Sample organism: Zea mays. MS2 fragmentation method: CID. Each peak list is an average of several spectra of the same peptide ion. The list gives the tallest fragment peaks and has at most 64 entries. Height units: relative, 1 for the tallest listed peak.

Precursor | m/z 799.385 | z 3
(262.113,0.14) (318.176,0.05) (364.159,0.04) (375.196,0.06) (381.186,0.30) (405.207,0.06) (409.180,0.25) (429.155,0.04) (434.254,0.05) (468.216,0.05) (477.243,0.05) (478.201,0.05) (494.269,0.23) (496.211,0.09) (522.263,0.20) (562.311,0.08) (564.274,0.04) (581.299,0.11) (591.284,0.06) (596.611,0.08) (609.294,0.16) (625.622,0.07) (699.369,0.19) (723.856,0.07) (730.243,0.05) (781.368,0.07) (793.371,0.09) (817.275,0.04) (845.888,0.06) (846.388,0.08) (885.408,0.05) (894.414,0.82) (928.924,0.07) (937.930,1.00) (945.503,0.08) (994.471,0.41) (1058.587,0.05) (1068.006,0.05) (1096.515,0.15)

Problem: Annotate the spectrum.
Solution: b3 at 262.113, int. GFI at 318.176, a4 at 381.186, int. GFIS at 405.207, b4 at 409.180, int. SPED at 429.155, y4 at 434.254, a5 at 494.269, b5 at 522.263, y5 at 562.311, a6 at 581.299, b6-H2O at 591.284, b6 at 609.294, y6 at 699.369, y13(2+) at 723.856, y14(2+) at 781.368, parent-H2O(3+) at 793.371, y15(2+) at 845.888, y15(2+) M+1 at 846.388, y16-H2O(2+) at 885.408, y16(2+) at 894.414, y17-H2O(2+) at 928.924, y17(2+) at 937.930, y8 at 945.503, y18(2+) at 994.471, y9 at 1058.587, y19(2+) at 1068.006, y20(2+) at 1096.515

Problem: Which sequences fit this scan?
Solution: GFGFISPEDGSEDLFVHQSSIK, probability 0.99